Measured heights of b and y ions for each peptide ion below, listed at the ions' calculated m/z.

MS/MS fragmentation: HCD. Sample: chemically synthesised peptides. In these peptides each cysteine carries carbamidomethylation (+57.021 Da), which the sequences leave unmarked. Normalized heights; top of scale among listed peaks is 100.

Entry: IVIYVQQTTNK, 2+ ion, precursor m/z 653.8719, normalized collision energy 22
-----
213.16:100 [b2]
1094.58:80 [y9]
981.50:77 [y8]
547.80:74 [y9++]
818.44:46 [y7]
719.37:40 [y6]
326.24:37 [b3]
489.31:18 [b4]
591.31:15 [y5]
588.38:14 [b5]
463.25:12 [y4]
362.20:9 [y3]
261.16:7 [y2]
491.25:5 [y8++]
716.43:5 [b6]
844.49:5 [b7]
1193.65:5 [y10]
147.11:4 [y1]
597.33:4 [y10++]
945.54:3 [b8]
409.72:2 [y7++]
-----

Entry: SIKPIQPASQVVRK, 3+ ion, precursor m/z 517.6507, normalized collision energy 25
-----
611.87:100 [y11++]
675.91:44 [y12++]
442.77:39 [y8++]
716.44:33 [y6]
884.53:31 [y8]
667.41:29 [b6]
334.21:17 [b6++]
382.74:13 [b7++]
201.12:11 [b2]
358.72:9 [y6++]
501.35:9 [y4]
629.41:9 [y5]
402.28:7 [y3]
418.26:7 [b8++]
539.36:7 [b5]
506.80:4 [y9++]
787.48:4 [y7]
147.11:3 [y1]
461.77:3 [b9++]
563.34:3 [y10++]
702.92:3 [b13++]
835.50:3 [b8]
329.22:1 [b3]
575.33:1 [b11++]
-----

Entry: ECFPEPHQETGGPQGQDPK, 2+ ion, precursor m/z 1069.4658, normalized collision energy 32
-----
244.17:100 [y2]
738.35:24 [y14++]
851.40:18 [y16++]
1475.69:17 [y14]
290.08:15 [b2]
1894.77:15 [b17]
147.11:8 [y1]
437.15:8 [b3]
984.47:8 [y10]
544.27:7 [y5]
883.43:6 [y9]
897.36:6 [b7]
924.93:6 [y17++]
1241.58:6 [y12]
359.19:5 [y3]
769.38:5 [y7]
826.41:5 [y8]
1113.52:5 [y11]
1025.41:4 [b8]
1154.46:4 [b9]
1701.78:4 [y16]
663.24:3 [b5]
1369.55:3 [b12]
487.25:2 [y4]
534.20:2 [b4]
689.82:2 [y13++]
947.89:2 [b17++]
1312.53:2 [b11]
1378.63:2 [y13]
1594.66:2 [b14]
1779.74:2 [b16]
1004.94:1 [y18++]
1255.50:1 [b10]
-----

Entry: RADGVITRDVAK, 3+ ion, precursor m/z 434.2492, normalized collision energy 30
-----
492.76:100 [b9++]
577.82:90 [b11++]
542.30:45 [b10++]
147.11:32 [y1]
499.26:24 [b5]
400.19:18 [b4]
343.17:13 [b3]
689.39:10 [y6]
218.15:9 [y2]
317.22:9 [y3]
401.74:5 [y7++]
435.25:5 [b8++]
479.79:5 [y9++]
802.48:5 [y7]
612.35:4 [b6]
432.25:2 [y4]
588.35:2 [y5]
572.82:1 [y11++]
-----

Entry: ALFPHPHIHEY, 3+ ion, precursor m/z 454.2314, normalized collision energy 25
-----
588.78:100 [y9++]
466.72:81 [y7++]
515.25:75 [y8++]
795.38:55 [y6]
185.13:30 [b2]
645.32:19 [y10++]
448.18:12 [y3]
398.19:8 [y6++]
698.33:8 [y5]
182.08:7 [y1]
932.44:6 [y7]
1029.49:4 [y8]
311.12:3 [y2]
561.27:3 [y4]
332.20:2 [b3]
-----

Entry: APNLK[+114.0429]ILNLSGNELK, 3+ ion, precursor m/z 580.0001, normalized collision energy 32
-----
647.34:100 [y6]
560.30:37 [y5]
874.46:33 [y8]
760.42:32 [y7]
751.45:20 [b6]
638.36:19 [b5]
260.20:14 [y2]
396.22:11 [b4]
987.55:10 [y9]
169.10:9 [b2]
283.14:8 [b3]
147.11:7 [y1]
864.53:7 [b7]
319.68:5 [b5++]
503.28:5 [y4]
978.57:5 [b8]
389.24:4 [y3]
1100.63:4 [y10]
376.23:3 [b6++]
671.89:3 [y11++]
380.71:2 [y7++]
432.77:2 [b7++]
489.79:2 [b8++]
324.17:1 [y6++]
546.33:1 [b9++]
-----

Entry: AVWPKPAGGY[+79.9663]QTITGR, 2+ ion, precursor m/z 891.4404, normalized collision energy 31
-----
1200.54:100 [y11]
713.35:81 [y13++]
600.77:58 [y11++]
806.39:36 [y14++]
1425.69:20 [y13]
1032.45:19 [y9]
664.82:16 [y12++]
333.19:10 [y3]
1103.49:8 [y10]
232.14:5 [y2]
357.19:5 [b3]
454.24:5 [b4]
1328.64:5 [y12]
171.11:4 [b2]
175.12:4 [y1]
975.43:4 [y8]
-----

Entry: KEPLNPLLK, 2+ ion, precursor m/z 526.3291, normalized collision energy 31
-----
794.51:100 [y7]
397.76:19 [y7++]
470.33:18 [y4]
923.56:15 [y8]
258.14:10 [b2]
584.38:8 [y5]
905.55:8 [b8]
147.11:7 [y1]
582.32:7 [b5]
260.20:6 [y2]
792.46:5 [b7]
697.46:4 [y6]
340.19:3 [b6++]
468.28:1 [b4]
-----

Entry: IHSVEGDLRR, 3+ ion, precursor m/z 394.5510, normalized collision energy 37
-----
222.66:100 [y3++]
175.12:41 [y1]
466.25:35 [y8++]
251.15:24 [b2]
308.68:12 [y5++]
422.74:10 [y7++]
373.20:7 [y6++]
444.30:5 [y3]
338.18:4 [b3]
745.40:3 [y6]
166.11:2 [y2++]
280.17:2 [y4++]
331.22:2 [y2]
616.35:2 [y5]
534.78:1 [y9++]
-----

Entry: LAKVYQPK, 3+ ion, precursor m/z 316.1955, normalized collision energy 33
-----
244.17:100 [y2]
634.36:30 [y5]
535.29:17 [y4]
147.11:16 [y1]
381.73:6 [y6++]
372.22:4 [y3]
412.29:3 [b4]
417.25:2 [y7++]
185.13:1 [b2]
762.45:1 [y6]
-----